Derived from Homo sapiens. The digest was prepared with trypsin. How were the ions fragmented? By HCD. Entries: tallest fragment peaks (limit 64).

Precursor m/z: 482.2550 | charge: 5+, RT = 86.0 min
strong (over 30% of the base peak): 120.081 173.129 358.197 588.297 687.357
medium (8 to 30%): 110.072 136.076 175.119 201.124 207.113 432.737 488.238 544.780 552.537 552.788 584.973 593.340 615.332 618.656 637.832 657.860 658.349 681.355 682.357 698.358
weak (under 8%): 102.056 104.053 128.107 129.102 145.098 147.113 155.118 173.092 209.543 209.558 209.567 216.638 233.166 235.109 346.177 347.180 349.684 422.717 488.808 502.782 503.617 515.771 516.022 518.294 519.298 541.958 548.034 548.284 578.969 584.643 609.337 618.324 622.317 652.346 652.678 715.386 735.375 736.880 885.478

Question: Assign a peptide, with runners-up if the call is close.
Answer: SIFSESRKPTVSIMEPGETRR [confident, 99%]

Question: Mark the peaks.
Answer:
| m/z | ion |
|---|---|
| 175.119 | y1 |
| 216.638 | y3 2+ |
| 715.386 | y6 |
| 358.197 | y6 2+ |
| 422.717 | y7 2+ |
| 488.238 | y8 2+ |
| 544.780 | y9 2+ |
| 588.297 | y10 2+ |
| 637.832 | y11 2+ |
| 736.880 | y13 2+ |
| 615.332 | y16 3+ |
| 658.349 | y17 3+ |
| 687.357 | y18 3+ |
| 201.124 | b2 |
| 698.358 | y6-NH3 |
| 349.684 | y6-NH3 2+ |
| 173.129 | a2 |
| 207.113 | FS-CO internal |
| 235.109 | FS internal |
| 102.056 | immonium E |
| 104.053 | immonium M |
| 120.081 | immonium F |

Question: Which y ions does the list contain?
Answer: y1, y3, y6, y7, y8, y9, y10, y11, y13, y16, y17 and y18.

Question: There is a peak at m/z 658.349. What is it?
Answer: m/z 658.349 is assigned as y17 3+, that is, the last 17 residues (ESRKPTVSIMEPGETRR), charge 3+.